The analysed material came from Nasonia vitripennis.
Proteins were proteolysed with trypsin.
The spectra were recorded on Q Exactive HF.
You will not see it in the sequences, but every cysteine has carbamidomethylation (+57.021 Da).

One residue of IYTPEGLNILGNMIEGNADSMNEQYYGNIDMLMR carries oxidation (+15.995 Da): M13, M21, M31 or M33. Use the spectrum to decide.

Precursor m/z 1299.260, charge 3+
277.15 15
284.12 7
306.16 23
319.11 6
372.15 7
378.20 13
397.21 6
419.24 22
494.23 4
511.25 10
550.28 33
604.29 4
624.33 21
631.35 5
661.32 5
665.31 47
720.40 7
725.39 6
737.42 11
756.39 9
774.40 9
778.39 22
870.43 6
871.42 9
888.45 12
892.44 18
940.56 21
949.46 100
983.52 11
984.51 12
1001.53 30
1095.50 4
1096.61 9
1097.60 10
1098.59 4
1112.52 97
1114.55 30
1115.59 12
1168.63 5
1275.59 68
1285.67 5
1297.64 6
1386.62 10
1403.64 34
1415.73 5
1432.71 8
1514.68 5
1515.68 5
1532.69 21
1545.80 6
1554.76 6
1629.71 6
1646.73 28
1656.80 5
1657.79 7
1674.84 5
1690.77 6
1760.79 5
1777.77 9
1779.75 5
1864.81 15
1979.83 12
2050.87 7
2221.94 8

The assignment to M13 agrees with y14 at 1777.77, y15 at 1864.81 and y16 at 1979.83, while the assignment to M21 does not. The signal assigned to y8 at 949.46, y9 at 1112.52 and y10 at 1275.59 is compatible with M13 and not with M31. A modification at M13 accounts for y8 at 949.46, y9 at 1112.52 and y10 at 1275.59, whereas one at M33 does not. The modification sits at M13, so the peptide is IYTPEGLNILGNM(ox)IEGNADSMNEQYYGNIDMLMR.

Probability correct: 0.99
Annotation: 277.15 -> b2 | 284.12 -> int PEG | 306.16 -> y2 | 319.11 -> int GNM(ox) | 372.15 -> int NEQ | 378.20 -> b3 | 397.21 -> int PEGL | 419.24 -> y3 | 511.25 -> int PEGLN | 550.28 -> y4 | 604.29 -> b5 | 624.33 -> int PEGLNI | 661.32 -> b6 | 665.31 -> y5 | 756.39 -> b7-H2O | 774.40 -> b7 | 778.39 -> y6 | 870.43 -> b8-H2O | 871.42 -> b8-NH3 | 888.45 -> b8 | 892.44 -> y7 | 949.46 -> y8 | 983.52 -> b9-H2O | 1001.53 -> b9 | 1095.50 -> y9-NH3 | 1096.61 -> b10-H2O | 1097.60 -> b10-H2O 13C | 1112.52 -> y9 | 1275.59 -> y10 | 1285.67 -> b12 | 1386.62 -> y11-NH3 | 1403.64 -> y11 | 1432.71 -> b13 | 1514.68 -> y12-H2O | 1515.68 -> y12-H2O 13C | 1532.69 -> y12 | 1545.80 -> b14 | 1629.71 -> y13-NH3 | 1646.73 -> y13 | 1674.84 -> b15 | 1777.77 -> y14 | 1864.81 -> y15 | 1979.83 -> y16 | 2050.87 -> y17 | 2221.94 -> y19